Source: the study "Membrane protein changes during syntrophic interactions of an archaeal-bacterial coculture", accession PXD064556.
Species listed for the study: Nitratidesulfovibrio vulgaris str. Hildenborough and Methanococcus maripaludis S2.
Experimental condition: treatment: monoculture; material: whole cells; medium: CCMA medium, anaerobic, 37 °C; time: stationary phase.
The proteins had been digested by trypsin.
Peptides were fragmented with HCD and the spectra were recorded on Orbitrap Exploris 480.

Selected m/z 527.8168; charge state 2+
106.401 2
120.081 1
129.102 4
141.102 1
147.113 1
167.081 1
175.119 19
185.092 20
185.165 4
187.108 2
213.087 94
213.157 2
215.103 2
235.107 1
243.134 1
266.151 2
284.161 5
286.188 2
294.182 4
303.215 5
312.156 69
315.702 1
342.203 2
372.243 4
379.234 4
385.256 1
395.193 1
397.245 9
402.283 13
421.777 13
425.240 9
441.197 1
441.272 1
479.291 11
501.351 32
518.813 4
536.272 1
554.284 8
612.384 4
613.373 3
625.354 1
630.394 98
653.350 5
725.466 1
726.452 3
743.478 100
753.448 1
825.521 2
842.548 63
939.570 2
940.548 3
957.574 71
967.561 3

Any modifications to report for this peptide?
Modifications to report: none.

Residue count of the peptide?
Peptide length = 9 residues.

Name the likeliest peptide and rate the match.
PDVIEVVKR (near certain)

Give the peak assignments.
y(1) at 175.119, y(2) at 303.215, y(3) at 402.283, y(4) at 501.351, y(5) at 630.394, y(5)^2 at 315.702, y(6) at 743.478, y(6)^2 at 372.243, y(7) at 842.548, y(7)^2 at 421.777, y(8) at 957.574, y(8)^2 at 479.291, b(2) at 213.087, b(3) at 312.156, b(4) at 425.240, b(5) at 554.284, b(6) at 653.350, y(2)-NH3 at 286.188, y(3)-NH3 at 385.256, y(5)-H2O at 612.384, y(5)-NH3 at 613.373, y(6)-H2O at 725.466, y(6)-NH3 at 726.452, y(7)-NH3 at 825.521, y(8)-H2O at 939.570, y(8)-NH3 at 940.548, b(5)-H2O at 536.272, a(2) at 185.092, a(3) at 284.161, a(4) at 397.245, a(6) at 625.354, prec-H2O^2 at 518.813, int. DV-CO at 187.108, int. DV at 215.103, int. IE at 243.134, int. VIE at 342.203, int. VIEV at 441.272

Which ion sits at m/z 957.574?
The annotation at m/z 957.574 is y(8), which stands for the last 8 residues (DVIEVVKR), charge 1+.